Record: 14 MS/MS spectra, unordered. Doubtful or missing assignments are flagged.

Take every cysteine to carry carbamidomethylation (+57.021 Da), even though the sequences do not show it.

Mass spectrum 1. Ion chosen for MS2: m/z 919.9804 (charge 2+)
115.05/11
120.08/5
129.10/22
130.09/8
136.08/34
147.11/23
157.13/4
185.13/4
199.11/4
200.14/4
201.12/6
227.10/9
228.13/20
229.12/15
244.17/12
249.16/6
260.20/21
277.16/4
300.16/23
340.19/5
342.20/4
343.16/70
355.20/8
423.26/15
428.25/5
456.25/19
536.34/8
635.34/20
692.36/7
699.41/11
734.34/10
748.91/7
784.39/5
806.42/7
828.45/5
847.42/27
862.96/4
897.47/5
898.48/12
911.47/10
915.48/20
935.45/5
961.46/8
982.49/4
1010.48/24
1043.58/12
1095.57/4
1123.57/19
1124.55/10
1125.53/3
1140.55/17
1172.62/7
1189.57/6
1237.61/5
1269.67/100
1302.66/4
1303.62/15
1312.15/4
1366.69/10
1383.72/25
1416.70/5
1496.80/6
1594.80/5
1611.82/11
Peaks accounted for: y1 +K at 147.11, y2 +L at 260.20, y3 +Y at 423.26, y4 +L at 536.34, y5 +Y at 699.41, y6 +E at 828.45, y7 +S at 915.48, y8 +K at 1043.58, y9 +E at 1172.62, y10 +P at 1269.67, y10²⁺ at 635.34, y11 +N at 1383.72, y11²⁺ at 692.36, y12 +L at 1496.80, y12²⁺ at 748.91, y13 +D at 1611.82, y13²⁺ at 806.42, y14²⁺ +I at 862.96, y1-H2O at 129.10, y1-NH3 at 130.09, y7-H2O at 897.47, y11-NH3 at 1366.69, y13-NH3 at 1594.80, PE-CO internal at 199.11, LN-CO internal at 200.14, ID-CO internal at 201.12, PE internal at 227.10, LN internal at 228.13, ID internal at 229.12, YL-CO internal at 249.16, YL internal at 277.16, IDL internal at 342.20, DLN internal at 343.16, PEK internal at 355.20, IDLN internal at 456.25, PEKSEY internal at 734.34, imm(Y) at 136.08, y7-H2O isotope at 898.48
Shortlist:
  [+42.0106]-AIDLNPEKSEYLYLK via the M+1 peak (0.99)

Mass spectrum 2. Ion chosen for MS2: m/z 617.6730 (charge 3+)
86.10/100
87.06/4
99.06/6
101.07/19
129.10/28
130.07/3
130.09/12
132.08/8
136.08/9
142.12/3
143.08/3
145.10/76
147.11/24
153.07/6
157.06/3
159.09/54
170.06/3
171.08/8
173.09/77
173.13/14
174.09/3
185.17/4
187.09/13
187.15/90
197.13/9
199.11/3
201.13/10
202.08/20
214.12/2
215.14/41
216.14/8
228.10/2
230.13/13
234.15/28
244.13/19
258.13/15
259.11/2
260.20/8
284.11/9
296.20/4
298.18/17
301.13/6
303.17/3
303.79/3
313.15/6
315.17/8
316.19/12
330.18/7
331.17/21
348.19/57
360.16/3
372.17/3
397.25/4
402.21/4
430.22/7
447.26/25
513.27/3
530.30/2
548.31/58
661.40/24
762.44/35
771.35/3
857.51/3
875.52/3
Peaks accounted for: none
Shortlist: unidentified

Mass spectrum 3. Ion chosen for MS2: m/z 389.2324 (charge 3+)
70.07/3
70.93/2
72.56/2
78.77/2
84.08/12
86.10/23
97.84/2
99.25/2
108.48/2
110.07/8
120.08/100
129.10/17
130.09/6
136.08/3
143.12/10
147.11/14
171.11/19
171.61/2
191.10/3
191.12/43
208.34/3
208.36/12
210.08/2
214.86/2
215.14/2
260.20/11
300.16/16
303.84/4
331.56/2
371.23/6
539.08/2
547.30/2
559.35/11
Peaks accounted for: y1 +K at 147.11, y2 +L at 260.20, b1 +[+42.0106]-K at 171.11, b2 +E at 300.16, y1-H2O at 129.10, y1-NH3 at 130.09, a1 at 143.12, imm(K-NH3) at 84.08, imm(L/I) at 86.10, imm(F) at 120.08
Shortlist:
  [+42.0106]-KERGVFFLK (0.99)

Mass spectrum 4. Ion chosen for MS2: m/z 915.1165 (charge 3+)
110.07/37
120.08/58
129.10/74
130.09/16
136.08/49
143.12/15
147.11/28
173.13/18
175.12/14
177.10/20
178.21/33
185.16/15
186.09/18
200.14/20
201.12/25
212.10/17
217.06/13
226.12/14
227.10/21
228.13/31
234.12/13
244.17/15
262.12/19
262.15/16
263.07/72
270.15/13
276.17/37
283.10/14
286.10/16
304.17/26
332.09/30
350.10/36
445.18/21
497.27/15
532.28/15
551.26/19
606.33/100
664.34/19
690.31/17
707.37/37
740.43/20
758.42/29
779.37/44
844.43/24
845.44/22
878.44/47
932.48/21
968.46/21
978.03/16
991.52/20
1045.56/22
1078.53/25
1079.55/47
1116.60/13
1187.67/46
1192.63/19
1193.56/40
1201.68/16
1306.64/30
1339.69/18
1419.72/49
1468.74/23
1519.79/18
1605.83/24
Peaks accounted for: y1 +K at 147.11, y6 at 606.33, y7 +T at 707.37, y8 +H at 844.43, y10 +YA at 1078.53, y11 +D at 1193.56, y12 +I at 1306.64, y13 +I at 1419.72, y15 +SV at 1605.83, b2 +M[+15.9949]D at 263.07, b3 +S at 350.10, b6 +INL at 690.31, y1-H2O at 129.10, y1-NH3 at 130.09, b3-CH4SO at 286.10, b3-H2O at 332.09, b4-H2O at 445.18, PGA internal at 226.12, imm(H) at 110.07, imm(F) at 120.08, imm(Y) at 136.08, y8 isotope at 845.44, y10 isotope at 1079.55
Shortlist:
  M[+15.9949]DSINLGQNFSVIIDYAHTPGAFSK via the M+2 peak (0.98)

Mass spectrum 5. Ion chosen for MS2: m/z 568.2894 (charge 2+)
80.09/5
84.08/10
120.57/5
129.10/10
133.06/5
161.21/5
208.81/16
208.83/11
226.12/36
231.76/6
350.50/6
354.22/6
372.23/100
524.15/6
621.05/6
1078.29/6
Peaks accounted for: none
Shortlist: unidentified

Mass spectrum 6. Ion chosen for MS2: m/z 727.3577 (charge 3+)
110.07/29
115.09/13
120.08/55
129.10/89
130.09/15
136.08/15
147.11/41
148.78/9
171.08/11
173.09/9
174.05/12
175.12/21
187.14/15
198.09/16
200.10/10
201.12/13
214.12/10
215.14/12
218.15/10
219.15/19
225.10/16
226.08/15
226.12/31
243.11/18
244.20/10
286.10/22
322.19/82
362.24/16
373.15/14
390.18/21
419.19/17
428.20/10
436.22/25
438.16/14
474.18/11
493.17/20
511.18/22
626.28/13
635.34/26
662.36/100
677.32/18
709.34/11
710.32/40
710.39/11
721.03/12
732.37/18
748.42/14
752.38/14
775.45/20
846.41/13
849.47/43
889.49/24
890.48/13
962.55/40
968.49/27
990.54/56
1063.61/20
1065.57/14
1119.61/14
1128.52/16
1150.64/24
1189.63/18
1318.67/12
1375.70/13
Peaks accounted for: y1 +R at 175.12, y2 +F at 322.19, y5 +PKD at 662.36, y6 +L at 775.45, y7 +N at 889.49, y8 +T at 990.54, y10 +AQ at 1189.63, y11 +E at 1318.67, y12 +G at 1375.70, b2 +QN at 243.11, b3 +F at 390.18, b2-H2O at 225.10, b2-NH3 at 226.08, b3-NH3 at 373.15, parent-H2O³⁺ at 721.03, imm(F) at 120.08, y7 isotope at 890.48
Shortlist:
  QNFVNNSGEAQTNLPKDFR via the M+1 peak (0.85)

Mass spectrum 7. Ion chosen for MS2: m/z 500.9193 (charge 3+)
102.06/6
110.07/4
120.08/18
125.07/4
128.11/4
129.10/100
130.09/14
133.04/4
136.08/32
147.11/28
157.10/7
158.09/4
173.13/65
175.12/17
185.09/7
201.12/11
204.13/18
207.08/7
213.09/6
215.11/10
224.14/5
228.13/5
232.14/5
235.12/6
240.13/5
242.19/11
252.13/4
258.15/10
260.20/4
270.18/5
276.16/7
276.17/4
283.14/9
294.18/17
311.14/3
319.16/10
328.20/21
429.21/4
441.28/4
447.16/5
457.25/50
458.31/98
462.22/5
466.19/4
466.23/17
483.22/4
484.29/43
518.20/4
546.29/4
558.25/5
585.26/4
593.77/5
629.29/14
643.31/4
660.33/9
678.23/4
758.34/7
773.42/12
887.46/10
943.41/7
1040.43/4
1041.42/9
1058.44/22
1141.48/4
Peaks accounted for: y1 +K at 147.11, y2 +G at 204.13, y3 +D at 319.16, y4 +F at 466.23, y5 +Y at 629.29, y6 +E at 758.34, y8 +GQ at 943.41, y9 +N[+0.9840] at 1058.44, y10²⁺ +K at 593.77, b2 +SI at 201.12, y1-H2O at 129.10, y1-NH3 at 130.09, y9-H2O at 1040.43, y9-NH3 at 1041.42, y10-NH3²⁺ at 585.26, a2 at 173.13, KN[+0.9840]GQ internal at 429.21, imm(E) at 102.06, imm(F) at 120.08, imm(Y) at 136.08
Shortlist:
  SIIKN[+0.9840]GQEYFDGK via the M+1 peak (0.98)

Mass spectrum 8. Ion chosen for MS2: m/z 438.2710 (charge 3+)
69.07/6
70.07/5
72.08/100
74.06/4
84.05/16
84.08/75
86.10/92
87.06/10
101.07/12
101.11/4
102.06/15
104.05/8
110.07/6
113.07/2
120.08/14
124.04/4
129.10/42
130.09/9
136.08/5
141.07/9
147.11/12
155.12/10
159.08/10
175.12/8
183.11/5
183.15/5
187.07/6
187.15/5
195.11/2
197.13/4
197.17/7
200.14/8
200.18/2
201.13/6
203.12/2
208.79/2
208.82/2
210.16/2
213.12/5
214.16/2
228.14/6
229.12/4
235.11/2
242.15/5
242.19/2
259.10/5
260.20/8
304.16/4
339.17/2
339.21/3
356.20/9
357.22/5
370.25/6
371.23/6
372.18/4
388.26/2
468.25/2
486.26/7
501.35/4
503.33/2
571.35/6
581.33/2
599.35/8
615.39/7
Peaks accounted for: y1 +K at 147.11, y1²⁺ at 74.06, y2 +I at 260.20, y3²⁺ +I at 187.15, b2 +IN[+0.9840] at 229.12, b3 +K at 357.22, y1-H2O at 129.10, y1-NH3 at 130.09, y2-H2O at 242.19, b3-H2O at 339.21, a2 at 201.13, imm(K-NH3) at 84.08, imm(L/I) at 86.10, imm(N) at 87.06, imm(K) at 101.11
Shortlist:
  IN[+0.9840]KNKNNIIIK (0.55)
  INKN[+0.9840]KNNIIIK (0.20)
  INKNKN[+0.9840]NIIIK (0.15)
  INKNKNN[+0.9840]IIIK (0.10)

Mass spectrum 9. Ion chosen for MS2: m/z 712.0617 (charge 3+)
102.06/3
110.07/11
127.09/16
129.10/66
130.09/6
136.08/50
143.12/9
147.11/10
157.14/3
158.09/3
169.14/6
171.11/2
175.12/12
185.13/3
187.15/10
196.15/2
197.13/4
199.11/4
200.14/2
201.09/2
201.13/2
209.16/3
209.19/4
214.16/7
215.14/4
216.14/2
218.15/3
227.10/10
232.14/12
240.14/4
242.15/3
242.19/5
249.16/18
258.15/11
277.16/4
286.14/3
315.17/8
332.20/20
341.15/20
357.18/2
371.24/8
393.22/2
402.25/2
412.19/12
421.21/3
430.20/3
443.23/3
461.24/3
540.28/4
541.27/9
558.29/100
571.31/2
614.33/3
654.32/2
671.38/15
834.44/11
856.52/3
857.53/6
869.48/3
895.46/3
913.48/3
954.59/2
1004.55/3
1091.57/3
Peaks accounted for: y1 +K at 147.11, y2 +A at 218.15, y3 +N at 332.20, y4 +E at 461.24, y5 +P at 558.29, y6 +I at 671.38, y7 +Y at 834.44, y9 +GL at 1004.55, y10 +S at 1091.57, y1-H2O at 129.10, y1-NH3 at 130.09, y2-H2O at 200.14, y2-NH3 at 201.13, y3-NH3 at 315.17, y4-H2O at 443.23, y5-H2O at 540.28, y5-NH3 at 541.27, GL-CO internal at 143.12, GL internal at 171.11, TI-CO internal at 187.15, TI-H2O internal at 197.13, PE-CO internal at 199.11, EA internal at 201.09, TI internal at 215.14, SK internal at 216.14, PE internal at 227.10, KE-H2O internal at 240.14, LY-CO internal at 249.16, KE internal at 258.15, LY internal at 277.16, PEN internal at 341.15, PENA internal at 412.19, SGLY internal at 421.21, imm(E) at 102.06, imm(Y) at 136.08
Shortlist:
  [+42.0106]-IKEAESKTISGLYIPENAK via the M+1 peak (0.98)

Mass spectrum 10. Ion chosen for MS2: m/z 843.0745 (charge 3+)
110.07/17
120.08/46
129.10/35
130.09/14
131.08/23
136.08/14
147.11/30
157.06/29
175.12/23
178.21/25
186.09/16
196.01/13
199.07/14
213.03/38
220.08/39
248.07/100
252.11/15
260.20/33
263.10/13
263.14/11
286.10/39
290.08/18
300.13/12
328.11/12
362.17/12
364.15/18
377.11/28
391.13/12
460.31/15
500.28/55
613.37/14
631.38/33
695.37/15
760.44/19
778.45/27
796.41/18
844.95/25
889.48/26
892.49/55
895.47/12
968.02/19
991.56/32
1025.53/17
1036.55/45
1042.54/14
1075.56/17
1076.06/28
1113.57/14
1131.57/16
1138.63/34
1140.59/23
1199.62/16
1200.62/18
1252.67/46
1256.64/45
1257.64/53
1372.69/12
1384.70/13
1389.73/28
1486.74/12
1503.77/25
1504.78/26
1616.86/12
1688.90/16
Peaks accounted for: y1 +K at 147.11, y2 +I at 260.20, y4 +SL at 460.31, y6 +GN at 631.38, y7 +F at 778.45, y8 +N at 892.49, y9 +V at 991.56, y10 +F at 1138.63, y11 +N at 1252.67, y12 +H at 1389.73, y12²⁺ at 695.37, y13 +N at 1503.77, y14 +L at 1616.86, y19²⁺ at 1075.56, b2 +SC at 248.07, b3 +E at 377.11, y1-H2O at 129.10, y1-NH3 at 130.09, y6-H2O at 613.37, y7-H2O at 760.44, y13-NH3 at 1486.74, y20-NH3²⁺ at 1131.57, a2 at 220.08, NH internal at 252.11, DF internal at 263.10, CE internal at 290.08, DFV internal at 362.17, TDF internal at 364.15, CET internal at 391.13, imm(H) at 110.07, imm(F) at 120.08, y19²⁺ isotope at 1076.06, y13 isotope at 1504.78
Shortlist:
  SCETDFVALNHNFVNFGNSLIK via the M+1 peak (0.50)
  SCETDFVALN[+0.9840]HNFVNFGNSLIK (0.50)

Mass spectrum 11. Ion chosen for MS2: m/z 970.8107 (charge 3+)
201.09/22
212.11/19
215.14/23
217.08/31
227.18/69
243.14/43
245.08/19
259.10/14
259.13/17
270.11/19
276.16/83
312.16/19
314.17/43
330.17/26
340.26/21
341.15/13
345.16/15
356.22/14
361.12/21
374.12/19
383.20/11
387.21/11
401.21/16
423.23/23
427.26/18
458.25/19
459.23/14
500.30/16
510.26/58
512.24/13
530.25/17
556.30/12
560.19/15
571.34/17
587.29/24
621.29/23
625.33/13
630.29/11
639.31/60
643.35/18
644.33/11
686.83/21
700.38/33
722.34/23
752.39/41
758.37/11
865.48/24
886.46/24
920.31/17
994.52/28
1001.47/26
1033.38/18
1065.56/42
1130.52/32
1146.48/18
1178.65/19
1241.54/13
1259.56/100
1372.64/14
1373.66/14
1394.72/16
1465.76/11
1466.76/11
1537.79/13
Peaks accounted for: y2 +KE at 276.16, y3 +F at 423.23, y4 +S at 510.26, y5 +E at 639.31, y6 +I at 752.39, y7 +L at 865.48, y8 +E at 994.52, y9 +A at 1065.56, y10 +L at 1178.65, y12 +SE at 1394.72, y13 +A at 1465.76, b2 +LL at 227.18, b3 +I at 340.26, b4 +C at 500.30, b5 +A at 571.34, b6 +E at 700.38, b9 +GED at 1001.47, b10 +E at 1130.52, b11 +E at 1259.56, b12 +I at 1372.64, y2-NH3 at 259.13, y5-H2O at 621.29, b11-H2O at 1241.54, AE internal at 201.09, EI-CO internal at 215.14, SE internal at 217.08, EI internal at 243.14, ED internal at 245.08, EE internal at 259.10, SEL-H2O internal at 312.16, EIA internal at 314.17, SEL internal at 330.17, ICA internal at 345.16, ELI internal at 356.22, CAE internal at 361.12, EDE internal at 374.12, LIC internal at 387.21, ASEL internal at 401.21, LAEL internal at 427.26, LICA internal at 458.25, b12 isotope at 1373.66, y13 isotope at 1466.76
Shortlist:
  LLICAEGEDEEIAASELAELIESFKE via the M+2 peak (0.99)

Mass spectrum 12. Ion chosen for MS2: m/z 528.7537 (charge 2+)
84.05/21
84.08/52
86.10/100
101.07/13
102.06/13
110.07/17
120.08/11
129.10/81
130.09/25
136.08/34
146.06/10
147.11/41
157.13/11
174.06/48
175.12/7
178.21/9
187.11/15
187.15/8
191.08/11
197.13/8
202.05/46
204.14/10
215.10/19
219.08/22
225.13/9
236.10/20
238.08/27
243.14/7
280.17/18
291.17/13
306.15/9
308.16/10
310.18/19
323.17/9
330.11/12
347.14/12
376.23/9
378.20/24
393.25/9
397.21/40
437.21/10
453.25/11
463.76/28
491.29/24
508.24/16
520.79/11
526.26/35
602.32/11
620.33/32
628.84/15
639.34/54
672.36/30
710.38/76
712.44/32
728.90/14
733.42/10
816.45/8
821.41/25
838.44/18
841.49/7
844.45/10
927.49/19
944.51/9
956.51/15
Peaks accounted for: y1 +K at 147.11, y2 +G at 204.14, y3 +S at 291.17, y5 +VT at 491.29, b2 +N[+0.9840]V at 215.10, y1-H2O at 129.10, y1-NH3 at 130.09, b3-H2O at 310.18, a2 at 187.11, imm(K-NH3) at 84.08, imm(L/I) at 86.10
Shortlist:
  N[+0.9840]VIGT[+79.9663]VTSGK (0.95)

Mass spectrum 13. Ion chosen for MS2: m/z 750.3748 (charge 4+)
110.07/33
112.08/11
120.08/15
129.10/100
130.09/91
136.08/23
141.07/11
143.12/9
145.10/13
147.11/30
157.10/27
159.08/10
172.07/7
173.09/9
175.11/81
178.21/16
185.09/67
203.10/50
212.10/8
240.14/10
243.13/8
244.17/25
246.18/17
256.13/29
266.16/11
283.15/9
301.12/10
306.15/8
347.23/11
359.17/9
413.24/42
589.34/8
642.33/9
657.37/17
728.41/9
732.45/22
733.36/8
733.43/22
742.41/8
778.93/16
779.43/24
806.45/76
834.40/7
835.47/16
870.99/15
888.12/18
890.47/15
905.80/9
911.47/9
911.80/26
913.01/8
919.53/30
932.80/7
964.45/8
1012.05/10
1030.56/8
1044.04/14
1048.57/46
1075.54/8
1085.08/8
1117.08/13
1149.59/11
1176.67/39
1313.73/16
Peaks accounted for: y1 +K at 147.11, y2 +V at 246.18, y3 +T at 347.23, y7 at 806.45, y8 +L at 919.53, y9 +E at 1048.57, y10 +K at 1176.67, y11 +H at 1313.73, y11²⁺ at 657.37, y13²⁺ +AA at 728.41, y14²⁺ +T at 778.93, y15²⁺ +L at 835.47, y16²⁺ +A at 870.99, y19²⁺ +DM[+15.9949]M[+15.9949] at 1075.54, y25³⁺ at 932.80, b2 +TT at 203.10, b9 at 964.45, y1-H2O at 129.10, y1-NH3 at 130.09, y9-H2O at 1030.56, b2-H2O at 185.09, b3-H2O at 256.13, a2 at 175.11, TA-CO internal at 145.10, NG internal at 172.07, TA internal at 173.09, EL internal at 243.13, HK internal at 266.16, NGE internal at 301.12, PFN internal at 359.17, imm(H) at 110.07, imm(F) at 120.08, y14²⁺ isotope at 779.43
Shortlist:
  TTANGEKFDM[+15.9949]M[+15.9949]ALTAAHKELPFNTTVK (0.99)

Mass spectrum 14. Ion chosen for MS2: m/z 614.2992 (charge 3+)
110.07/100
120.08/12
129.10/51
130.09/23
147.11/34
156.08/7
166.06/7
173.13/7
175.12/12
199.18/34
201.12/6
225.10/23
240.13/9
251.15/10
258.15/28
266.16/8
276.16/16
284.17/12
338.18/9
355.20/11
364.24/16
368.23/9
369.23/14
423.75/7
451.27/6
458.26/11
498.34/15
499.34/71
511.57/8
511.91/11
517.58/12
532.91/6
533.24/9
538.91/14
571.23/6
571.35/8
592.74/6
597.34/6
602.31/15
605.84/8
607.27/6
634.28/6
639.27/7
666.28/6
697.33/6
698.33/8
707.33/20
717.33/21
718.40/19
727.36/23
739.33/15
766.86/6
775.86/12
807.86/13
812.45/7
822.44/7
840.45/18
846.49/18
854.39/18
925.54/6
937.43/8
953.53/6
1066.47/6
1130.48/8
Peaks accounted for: y1 +K at 147.11, y2 +H at 284.17, y5 +GNF at 602.31, y6 +D at 717.33, y7 +H at 854.39, y10²⁺ +FEM[+15.9949] at 639.27, y12²⁺ +SL at 739.33, y13²⁺ +H at 807.86, y13³⁺ at 538.91, b3 +IIH at 364.24, b4 +S at 451.27, y1-H2O at 129.10, y1-NH3 at 130.09, y2-H2O at 266.16, y8-CH4SO at 937.43, y9-CH4SO at 1066.47, y10-CH4SO²⁺ at 607.27, y12-CH4SO²⁺ at 707.33, y13-CH4SO²⁺ at 775.86, a2 at 199.18, IHS internal at 338.18, imm(H) at 110.07, imm(F) at 120.08
Shortlist:
  IIHSLFEM[+15.9949]HDGNFHK (0.99)

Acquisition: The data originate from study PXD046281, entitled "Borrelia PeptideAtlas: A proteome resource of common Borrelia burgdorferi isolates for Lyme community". Organism: Borreliella burgdorferi. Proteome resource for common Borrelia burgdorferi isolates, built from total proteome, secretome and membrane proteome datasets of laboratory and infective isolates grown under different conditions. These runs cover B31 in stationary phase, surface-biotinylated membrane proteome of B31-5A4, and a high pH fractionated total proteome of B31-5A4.